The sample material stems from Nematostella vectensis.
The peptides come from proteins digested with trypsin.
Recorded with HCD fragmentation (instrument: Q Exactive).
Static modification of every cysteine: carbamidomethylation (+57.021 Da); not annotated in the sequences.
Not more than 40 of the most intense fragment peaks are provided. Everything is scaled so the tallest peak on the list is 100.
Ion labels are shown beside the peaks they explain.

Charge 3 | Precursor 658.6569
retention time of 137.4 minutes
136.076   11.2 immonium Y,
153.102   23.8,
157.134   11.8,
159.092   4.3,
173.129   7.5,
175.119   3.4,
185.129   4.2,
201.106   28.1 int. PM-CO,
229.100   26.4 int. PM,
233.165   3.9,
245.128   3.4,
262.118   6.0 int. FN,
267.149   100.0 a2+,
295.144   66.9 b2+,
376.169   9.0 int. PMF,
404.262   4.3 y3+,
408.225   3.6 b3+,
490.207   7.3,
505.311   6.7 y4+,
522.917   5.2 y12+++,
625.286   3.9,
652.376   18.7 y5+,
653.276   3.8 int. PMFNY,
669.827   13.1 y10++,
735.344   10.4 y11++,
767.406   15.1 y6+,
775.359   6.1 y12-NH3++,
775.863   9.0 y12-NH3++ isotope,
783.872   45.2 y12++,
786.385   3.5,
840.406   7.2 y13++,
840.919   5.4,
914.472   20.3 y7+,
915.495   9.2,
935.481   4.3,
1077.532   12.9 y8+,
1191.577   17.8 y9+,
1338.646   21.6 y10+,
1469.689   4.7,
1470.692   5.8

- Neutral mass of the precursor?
  That works out to 1972.949 Da: (m/z − 1.00728) × 3.

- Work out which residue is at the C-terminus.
  It is lysine (K).

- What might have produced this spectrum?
  - FFIPMFNYFDFTTRK: near certain, 99%